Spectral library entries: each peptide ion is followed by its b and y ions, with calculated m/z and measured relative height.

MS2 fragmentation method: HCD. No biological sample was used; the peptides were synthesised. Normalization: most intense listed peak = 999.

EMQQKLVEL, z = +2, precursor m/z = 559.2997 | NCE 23
mz=132.102 int=644 (y1)
mz=261.090 int=139 (b2)
mz=261.145 int=653 (y2)
mz=360.213 int=145 (y3)
mz=379.697 int=60 (b6^2)
mz=389.149 int=70 (b3)
mz=429.258 int=200 (y7^2)
mz=493.752 int=362 (b8^2)
mz=494.778 int=112 (y8^2)
mz=517.208 int=55 (b4)
mz=601.392 int=191 (y5)
mz=645.302 int=67 (b5)
mz=729.451 int=262 (y6)
mz=758.387 int=295 (b6)
mz=857.455 int=999 (b7)
mz=986.498 int=356 (b8)

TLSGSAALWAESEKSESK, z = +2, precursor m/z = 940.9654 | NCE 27
mz=147.113 int=115 (y1)
mz=215.139 int=174 (b2)
mz=234.145 int=104 (y2)
mz=363.187 int=94 (y3)
mz=450.219 int=89 (y4)
mz=578.314 int=160 (y5)
mz=588.299 int=156 (b7)
mz=701.383 int=174 (b8)
mz=790.384 int=126 (y15^2)
mz=794.389 int=269 (y7)
mz=833.900 int=629 (y16^2)
mz=887.462 int=115 (b9)
mz=890.442 int=124 (y17^2)
mz=923.432 int=349 (y8)
mz=958.499 int=96 (b10)
mz=994.469 int=752 (y9)
mz=1180.548 int=999 (y10)
mz=1293.632 int=403 (y11)
mz=1364.669 int=508 (y12)
mz=1435.706 int=131 (y13)
mz=1666.792 int=268 (y16)

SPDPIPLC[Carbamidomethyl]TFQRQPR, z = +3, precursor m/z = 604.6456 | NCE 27
mz=175.119 int=3 (y1)
mz=185.092 int=107 (b2)
mz=300.119 int=207 (b3)
mz=397.172 int=18 (b4)
mz=510.256 int=32 (b5)
mz=546.772 int=5 (y8^2)
mz=603.314 int=4 (y9^2)
mz=651.840 int=630 (y10^2)
mz=708.382 int=56 (y11^2)
mz=756.909 int=999 (y12^2)
mz=814.422 int=313 (y13^2)
mz=819.409 int=12 (b14^2)
mz=862.949 int=14 (y14^2)

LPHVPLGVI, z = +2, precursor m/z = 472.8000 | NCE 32
mz=132.102 int=895 (y1)
mz=211.144 int=64 (b2)
mz=231.170 int=200 (y2)
mz=288.192 int=27 (y3)
mz=348.203 int=256 (b3)
mz=357.719 int=49 (b7^2)
mz=447.271 int=757 (b4)
mz=498.329 int=78 (y5)
mz=544.324 int=87 (b5)
mz=657.408 int=75 (b6)
mz=714.430 int=999 (b7)
mz=813.498 int=356 (b8)
mz=831.509 int=24 (y8)

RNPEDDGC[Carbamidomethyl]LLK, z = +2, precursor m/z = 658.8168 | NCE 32
mz=147.113 int=999 (y1)
mz=260.197 int=413 (y2)
mz=271.151 int=190 (b2)
mz=392.665 int=135 (b7^2)
mz=497.247 int=144 (b4)
mz=590.333 int=309 (y5)
mz=612.274 int=474 (b5)
mz=705.360 int=188 (y6)
mz=727.301 int=476 (b6)
mz=784.322 int=206 (b7)
mz=944.353 int=588 (b8)
mz=949.430 int=99 (y8)
mz=1057.437 int=577 (b9)
mz=1170.521 int=283 (b10)

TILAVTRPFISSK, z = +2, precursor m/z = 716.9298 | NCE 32
mz=147.113 int=241 (y1)
mz=215.139 int=999 (b2)
mz=234.145 int=190 (y2)
mz=321.177 int=264 (y3)
mz=328.223 int=330 (b3)
mz=399.260 int=147 (b4)
mz=434.261 int=36 (y4)
mz=553.322 int=115 (y10^2)
mz=609.864 int=133 (y11^2)
mz=678.382 int=85 (y6)
mz=755.477 int=56 (b7)
mz=834.483 int=50 (y7)
mz=935.531 int=131 (y8)
mz=999.599 int=12 (b9)
mz=1034.599 int=113 (y9)
mz=1105.636 int=226 (y10)
mz=1112.683 int=27 (b10)
mz=1199.715 int=20 (b11)
mz=1218.720 int=107 (y11)

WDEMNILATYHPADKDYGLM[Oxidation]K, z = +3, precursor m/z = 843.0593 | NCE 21
mz=147.113 int=53 (y1)
mz=294.148 int=24 (y2)
mz=302.114 int=388 (b2)
mz=431.156 int=231 (b3)
mz=562.197 int=101 (b4)
mz=577.282 int=93 (y10^2)
mz=627.317 int=102 (y5)
mz=645.811 int=57 (y11^2)
mz=676.240 int=57 (b5)
mz=727.343 int=41 (y12^2)
mz=777.867 int=162 (y13^2)
mz=789.324 int=127 (b6)
mz=813.385 int=296 (y14^2)
mz=829.369 int=51 (b14^2)
mz=869.927 int=739 (y15^2)
mz=870.439 int=999 (y7)
mz=902.408 int=70 (b7)
mz=926.469 int=188 (y16^2)
mz=950.930 int=26 (b16^2)
mz=973.445 int=52 (b8)
mz=983.491 int=326 (y17^2)
mz=1049.011 int=142 (y18^2)
mz=1113.532 int=280 (y19^2)
mz=1153.556 int=54 (y10)
mz=1191.032 int=44 (b20^2)

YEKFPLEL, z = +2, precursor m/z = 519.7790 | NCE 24
mz=132.102 int=600 (y1)
mz=261.145 int=252 (y2)
mz=293.113 int=501 (b2)
mz=333.168 int=70 (b5^2)
mz=374.229 int=27 (y3)
mz=389.710 int=114 (b6^2)
mz=421.208 int=89 (b3)
mz=454.232 int=999 (b7^2)
mz=471.281 int=239 (y4)
mz=568.277 int=274 (b4)
mz=618.350 int=133 (y5)
mz=665.329 int=86 (b5)
mz=746.445 int=935 (y6)
mz=778.413 int=719 (b6)
mz=875.487 int=304 (y7)
mz=907.456 int=779 (b7)

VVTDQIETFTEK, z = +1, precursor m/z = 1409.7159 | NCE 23
mz=625.319 int=808 (y5)
mz=754.362 int=987 (y6)
mz=785.404 int=537 (b7)
mz=886.452 int=373 (b8)
mz=995.504 int=999 (y8)
mz=1033.520 int=965 (b9)
mz=1134.568 int=472 (b10)
mz=1263.610 int=360 (b11)

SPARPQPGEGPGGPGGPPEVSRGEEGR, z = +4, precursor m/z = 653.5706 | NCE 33
mz=175.119 int=27 (y1)
mz=185.092 int=37 (b2)
mz=232.140 int=151 (y2)
mz=255.145 int=2 (b5^2)
mz=256.129 int=30 (b3)
mz=319.174 int=51 (b6^2)
mz=361.183 int=61 (y3)
mz=367.701 int=16 (b7^2)
mz=372.520 int=4 (y10^3)
mz=395.694 int=7 (y7^2)
mz=396.212 int=67 (b8^2)
mz=404.870 int=59 (y11^3)
mz=412.230 int=138 (b4)
mz=445.228 int=53 (y8^2)
mz=460.733 int=77 (b9^2)
mz=475.236 int=555 (y14^3)
mz=489.244 int=127 (b10^2)
mz=494.243 int=85 (y15^3)
mz=509.283 int=12 (b5)
mz=509.749 int=7 (y9^2)
mz=513.250 int=12 (y16^3)
mz=537.770 int=32 (b11^2)
mz=545.601 int=477 (y17^3)
mz=547.247 int=31 (y5)
mz=558.276 int=97 (y10^2)
mz=564.608 int=160 (y18^3)
mz=566.281 int=68 (b12^2)
mz=594.791 int=98 (b13^2)
mz=606.802 int=331 (y11^2)
mz=607.622 int=4 (y19^3)
mz=635.313 int=227 (y12^2)
mz=637.342 int=351 (b6)
mz=643.318 int=6 (b14^2)
mz=658.980 int=160 (y21^3)
mz=663.823 int=435 (y13^2)
mz=671.829 int=4 (b15^2)
mz=700.339 int=9 (b16^2)
mz=703.348 int=23 (y6)
mz=712.350 int=999 (y14^2)
mz=740.861 int=315 (y15^2)
mz=769.371 int=413 (y16^2)
mz=786.051 int=12 (y24^3)
mz=791.416 int=63 (b8)
mz=809.730 int=45 (y25^3)
mz=817.898 int=238 (y17^2)
mz=842.081 int=8 (y26^3)
mz=846.408 int=172 (y18^2)
mz=889.449 int=8 (y8)
mz=910.930 int=23 (y19^2)
mz=911.448 int=24 (b20^2)
mz=920.458 int=204 (b9)
mz=939.440 int=31 (y20^2)
mz=977.480 int=239 (b10)
mz=987.967 int=27 (y21^2)
mz=1115.544 int=3 (y10)
mz=1131.554 int=34 (b12)
mz=1188.576 int=79 (b13)
mz=1190.568 int=13 (b25^2)
mz=1399.671 int=4 (b16)

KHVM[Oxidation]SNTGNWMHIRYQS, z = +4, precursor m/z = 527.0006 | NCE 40
mz=106.050 int=281 (y1)
mz=256.636 int=63 (b4^2)
mz=266.161 int=161 (b2)
mz=357.174 int=49 (b6^2)
mz=365.230 int=204 (b3)
mz=402.212 int=341 (y6^2)
mz=431.205 int=45 (y10^3)
mz=512.265 int=79 (b4)
mz=553.273 int=583 (y4)
mz=560.771 int=77 (y8^2)
mz=599.297 int=78 (b5)
mz=646.304 int=116 (y10^2)
mz=666.357 int=654 (y5)
mz=696.828 int=75 (y11^2)
mz=803.416 int=999 (y6)
mz=934.456 int=451 (y7)
mz=1120.536 int=86 (y8)

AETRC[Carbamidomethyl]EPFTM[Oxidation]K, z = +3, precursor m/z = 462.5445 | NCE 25
mz=147.113 int=27 (y1)
mz=198.102 int=2 (y3^2)
mz=201.087 int=254 (b2)
mz=229.622 int=12 (b4^2)
mz=294.148 int=35 (y2)
mz=302.135 int=7 (b3)
mz=309.637 int=24 (b5^2)
mz=320.162 int=293 (y5^2)
mz=374.158 int=113 (b6^2)
mz=395.196 int=136 (y3)
mz=422.685 int=47 (b7^2)
mz=458.236 int=21 (b4)
mz=464.699 int=5 (y7^2)
mz=496.219 int=12 (b8^2)
mz=542.264 int=109 (y4)
mz=542.749 int=37 (y8^2)
mz=593.273 int=999 (y9^2)
mz=618.266 int=52 (b5)
mz=620.260 int=18 (b10^2)
mz=639.317 int=441 (y5)
mz=657.794 int=245 (y10^2)
mz=747.309 int=215 (b6)
mz=768.360 int=6 (y6)
mz=928.390 int=10 (y7)
mz=991.430 int=5 (b8)

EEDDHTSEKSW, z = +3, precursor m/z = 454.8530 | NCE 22
mz=205.097 int=31 (y1)
mz=259.092 int=11 (b2)
mz=275.137 int=3 (y4^2)
mz=292.129 int=33 (y2)
mz=313.606 int=2 (b5^2)
mz=318.653 int=9 (y5^2)
mz=364.130 int=3 (b6^2)
mz=369.177 int=15 (y6^2)
mz=420.224 int=28 (y3)
mz=437.706 int=78 (y7^2)
mz=495.220 int=211 (y8^2)
mz=536.215 int=1 (b9^2)
mz=549.267 int=66 (y4)
mz=552.733 int=999 (y9^2)
mz=579.731 int=16 (b10^2)
mz=617.255 int=65 (y10^2)
mz=626.205 int=3 (b5)
mz=636.299 int=44 (y5)
mz=737.346 int=24 (y6)
mz=943.328 int=1 (b8)